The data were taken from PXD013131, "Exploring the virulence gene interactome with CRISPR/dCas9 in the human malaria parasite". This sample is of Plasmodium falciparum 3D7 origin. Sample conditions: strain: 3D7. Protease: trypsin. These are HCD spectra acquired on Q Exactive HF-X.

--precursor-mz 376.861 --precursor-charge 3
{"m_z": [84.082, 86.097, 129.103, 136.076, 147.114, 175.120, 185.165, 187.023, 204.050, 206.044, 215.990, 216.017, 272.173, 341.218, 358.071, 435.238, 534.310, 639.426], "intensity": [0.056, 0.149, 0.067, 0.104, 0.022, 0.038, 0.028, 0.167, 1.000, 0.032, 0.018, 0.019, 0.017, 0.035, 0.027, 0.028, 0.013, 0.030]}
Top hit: KDSTYVYPR, probability 90%
Modified residues: none
Calculated monoisotopic mass: 1127.5611 Da
Explained intensity: 14%
Species: Plasmodium falciparum
Measured neutral mass: 1127.561 Da
Ions assigned: imm(K-NH3) at 84.082 | imm(Y) at 136.076 | y1 at 175.120 | y2 at 272.173 | y3 at 435.238 | y4 at 534.310